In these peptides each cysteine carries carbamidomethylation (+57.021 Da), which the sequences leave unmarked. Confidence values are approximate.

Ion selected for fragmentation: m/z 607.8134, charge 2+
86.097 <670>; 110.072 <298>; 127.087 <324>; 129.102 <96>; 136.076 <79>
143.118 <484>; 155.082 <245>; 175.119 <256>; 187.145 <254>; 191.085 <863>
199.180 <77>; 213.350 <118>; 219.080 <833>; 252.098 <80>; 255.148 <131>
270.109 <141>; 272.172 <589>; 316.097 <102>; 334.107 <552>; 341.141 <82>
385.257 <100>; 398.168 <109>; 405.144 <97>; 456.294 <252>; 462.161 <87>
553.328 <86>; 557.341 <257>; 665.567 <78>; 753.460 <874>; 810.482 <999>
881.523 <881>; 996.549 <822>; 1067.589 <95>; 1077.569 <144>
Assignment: M[+15.9949]ADAGPVTALPR, confident
Modified residues: oxidation on M1; Formula: C51H87N15O17S; Monoisotopic mass: 1213.6125 Da; Share of listed intensity explained: 80%; Cleavages seen: 10 of 11; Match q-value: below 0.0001; Order taken from the database: P6-V7
Peaks accounted for:
  86.097 L/I immonium
  155.082 b2-64
  175.119 y1
  191.085 a2
  219.080 b2
  255.148 y2-17
  270.109 b3-64
  272.172 y2
  316.097 b3-18
  334.107 b3
  385.257 y3
  398.168 b5-64
  405.144 b4
  456.294 y4
  462.161 b5
  557.341 y5
  753.460 y7
  810.482 y8
  881.523 y9
  996.549 y10
  1067.589 y11

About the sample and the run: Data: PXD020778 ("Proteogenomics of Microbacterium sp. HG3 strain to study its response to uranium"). Material from Microbacterium sp. was analysed. Experimental condition: strain: HG3. The proteins underwent trypsin digestion. Instrument = Q Exactive HF.